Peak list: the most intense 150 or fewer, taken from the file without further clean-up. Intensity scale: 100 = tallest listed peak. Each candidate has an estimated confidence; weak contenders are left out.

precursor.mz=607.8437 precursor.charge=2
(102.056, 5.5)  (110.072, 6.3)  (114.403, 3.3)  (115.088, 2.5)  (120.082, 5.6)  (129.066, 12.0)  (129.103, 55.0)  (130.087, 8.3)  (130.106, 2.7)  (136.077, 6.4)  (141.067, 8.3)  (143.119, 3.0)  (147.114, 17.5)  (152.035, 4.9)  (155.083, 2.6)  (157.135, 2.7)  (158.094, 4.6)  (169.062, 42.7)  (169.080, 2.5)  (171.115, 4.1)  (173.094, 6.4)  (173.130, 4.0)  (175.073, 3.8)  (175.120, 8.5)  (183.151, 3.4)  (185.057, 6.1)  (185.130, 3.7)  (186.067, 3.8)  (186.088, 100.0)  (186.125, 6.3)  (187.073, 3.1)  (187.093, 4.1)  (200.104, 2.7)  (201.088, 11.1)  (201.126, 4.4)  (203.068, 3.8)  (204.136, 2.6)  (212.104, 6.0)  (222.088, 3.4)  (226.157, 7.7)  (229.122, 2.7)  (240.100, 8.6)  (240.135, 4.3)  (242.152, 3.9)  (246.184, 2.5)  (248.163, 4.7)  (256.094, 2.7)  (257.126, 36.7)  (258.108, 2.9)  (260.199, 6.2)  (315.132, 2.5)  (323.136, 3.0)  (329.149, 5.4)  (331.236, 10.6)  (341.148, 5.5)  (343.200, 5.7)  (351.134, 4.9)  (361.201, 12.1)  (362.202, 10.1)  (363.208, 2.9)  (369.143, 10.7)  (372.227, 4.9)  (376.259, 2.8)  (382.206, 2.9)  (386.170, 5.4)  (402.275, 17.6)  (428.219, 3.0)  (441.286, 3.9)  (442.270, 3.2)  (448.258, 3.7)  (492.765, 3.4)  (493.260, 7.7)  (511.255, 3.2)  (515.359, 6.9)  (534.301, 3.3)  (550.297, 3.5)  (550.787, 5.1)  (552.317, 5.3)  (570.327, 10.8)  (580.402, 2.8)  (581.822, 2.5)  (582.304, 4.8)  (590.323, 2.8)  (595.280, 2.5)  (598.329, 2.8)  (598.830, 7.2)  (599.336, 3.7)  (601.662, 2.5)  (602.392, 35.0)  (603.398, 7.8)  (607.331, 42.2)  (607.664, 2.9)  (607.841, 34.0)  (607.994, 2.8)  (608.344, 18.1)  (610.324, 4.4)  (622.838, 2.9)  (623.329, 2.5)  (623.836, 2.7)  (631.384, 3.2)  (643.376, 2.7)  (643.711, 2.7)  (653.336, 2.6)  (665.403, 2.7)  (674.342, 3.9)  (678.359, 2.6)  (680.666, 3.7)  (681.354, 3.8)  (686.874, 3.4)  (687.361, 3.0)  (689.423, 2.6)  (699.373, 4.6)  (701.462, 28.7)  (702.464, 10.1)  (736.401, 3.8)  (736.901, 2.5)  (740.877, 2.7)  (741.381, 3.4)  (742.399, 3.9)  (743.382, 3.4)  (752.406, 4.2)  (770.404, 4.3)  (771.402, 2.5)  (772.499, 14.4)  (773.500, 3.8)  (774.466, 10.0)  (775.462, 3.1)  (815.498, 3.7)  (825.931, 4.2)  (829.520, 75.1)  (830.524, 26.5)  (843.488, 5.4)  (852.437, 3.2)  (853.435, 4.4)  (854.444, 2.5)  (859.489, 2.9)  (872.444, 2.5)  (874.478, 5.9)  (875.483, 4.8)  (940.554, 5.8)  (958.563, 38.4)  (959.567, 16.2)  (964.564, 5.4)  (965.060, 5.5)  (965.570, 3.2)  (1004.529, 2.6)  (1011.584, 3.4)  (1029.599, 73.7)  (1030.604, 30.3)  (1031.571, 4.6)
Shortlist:
- GQAEGAVSIAAIK [near certain]
Chemical formula: C52H91N15O18
Calculated mass: 1213.6667 Da
Precursor error: +5.1 ppm
Backbone bonds with an ion: 11 of 12
Protein match: Dihydroprymidine dehydrogenase domain II, 4Fe-4S cluster (DEACI_4127, A0A8S0WRH5)
Protein positions: 218-230
Protein's organism: Acididesulfobacillus acetoxydans
Precursor neutral mass: 1213.673 Da
Residues whose order the peaks leave open: G1-Q2
Matched peaks: E immonium at 102.06 | internal GA at 129.07 | y(1)-H2O at 129.10 | y(1)-NH3 at 130.09 | y(1)-H2O 13C at 130.11 | internal AV-CO at 143.12 | y(1) at 147.11 | internal IA-CO at 157.14 | a(2) at 158.09 | b(2)-NH3 at 169.06 | internal AV at 171.12 | internal AE-CO at 173.09 | internal SI-CO at 173.13 | internal IA at 185.13 | b(2) at 186.09 | internal EG at 187.07 | b(2) 13C at 187.09 | internal QA at 200.10 | internal AE at 201.09 | internal SI at 201.13 | b(3)-NH3 at 240.10 | b(3) at 257.13 | internal AEG at 258.11 | y(2) at 260.20 | internal QAE at 329.15 | y(3) at 331.24 | internal SIAA at 343.20 | b(4)-NH3 at 369.14 | b(4) at 386.17 | y(4) at 402.28 | y(5) at 515.36 | y(12)-H2O^2 at 570.33 | y(6) at 602.39 | y(6) 13C at 603.40 | prec^2 at 607.84 | prec^2 13C at 608.34 | y(7) at 701.46 | y(7) 13C at 702.46 | y(8) at 772.50 | y(8) 13C at 773.50 | y(9) at 829.52 | y(9) 13C at 830.52 | y(10)-H2O at 940.55 | y(10) at 958.56 | y(10) 13C at 959.57 | y(11)-H2O at 1011.58 | y(11) at 1029.60 | y(11) 13C at 1030.60

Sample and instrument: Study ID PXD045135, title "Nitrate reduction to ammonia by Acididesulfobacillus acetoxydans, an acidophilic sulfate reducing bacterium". Sample: Acididesulfobacillus acetoxydans. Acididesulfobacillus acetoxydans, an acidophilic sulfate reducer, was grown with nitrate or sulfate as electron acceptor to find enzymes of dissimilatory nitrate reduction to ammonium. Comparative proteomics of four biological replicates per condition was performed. The sample: strain: DSM 29876; material: cells; medium: anoxic basal medium with glycerol and yeast extract; time: mid-exponential phase; treatment: sulfate as electron acceptor (20 mM sulfate). Peptides were generated by digestion with trypsin. Spectra were recorded on Orbitrap Exploris 480 using HCD fragmentation.